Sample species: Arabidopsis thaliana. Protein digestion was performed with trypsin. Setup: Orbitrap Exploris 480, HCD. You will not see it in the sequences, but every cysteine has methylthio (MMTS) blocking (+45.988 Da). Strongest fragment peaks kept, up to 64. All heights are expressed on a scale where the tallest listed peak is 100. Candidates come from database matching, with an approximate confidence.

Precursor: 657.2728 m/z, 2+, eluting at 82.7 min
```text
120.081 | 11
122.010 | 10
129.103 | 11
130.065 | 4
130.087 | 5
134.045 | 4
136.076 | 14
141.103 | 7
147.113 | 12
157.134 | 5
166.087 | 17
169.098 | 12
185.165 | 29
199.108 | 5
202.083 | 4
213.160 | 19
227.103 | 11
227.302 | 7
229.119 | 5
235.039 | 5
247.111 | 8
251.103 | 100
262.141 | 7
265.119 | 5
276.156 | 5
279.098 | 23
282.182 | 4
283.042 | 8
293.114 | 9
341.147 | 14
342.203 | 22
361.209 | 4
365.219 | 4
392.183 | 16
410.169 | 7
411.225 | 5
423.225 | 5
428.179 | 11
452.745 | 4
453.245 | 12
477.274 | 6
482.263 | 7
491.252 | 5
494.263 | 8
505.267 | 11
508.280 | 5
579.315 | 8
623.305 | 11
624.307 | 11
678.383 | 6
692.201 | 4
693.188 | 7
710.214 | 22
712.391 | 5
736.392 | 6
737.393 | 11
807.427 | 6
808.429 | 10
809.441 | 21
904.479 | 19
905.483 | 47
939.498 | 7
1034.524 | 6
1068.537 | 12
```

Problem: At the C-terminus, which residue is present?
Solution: D = aspartate.

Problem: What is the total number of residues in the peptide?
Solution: Its length is 11 residues.

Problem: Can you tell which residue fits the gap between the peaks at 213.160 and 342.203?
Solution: Subtraction gives 129.043, which matches the residue mass of glutamate (E) (129.043).

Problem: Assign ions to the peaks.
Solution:
y1 +D	134.05
y2 +C	283.04
y6	710.21
b2 +IV	213.16
b3 +E	342.20
b4 +Y	505.27
y6-H2O	692.20
y6-NH3	693.19
a2	185.17
a4	477.27
immonium Y	136.08

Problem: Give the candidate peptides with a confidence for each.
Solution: IVEYVPENSCD (prob. 99%)

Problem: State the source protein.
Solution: Acetyl-CoA carboxylase 1 (ACC1, Q38970), residues 1839 to 1849; number of other genes with the same peptide: 3.

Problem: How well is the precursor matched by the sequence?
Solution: A theoretical m/z of 657.2730 puts the error at -0.4 ppm.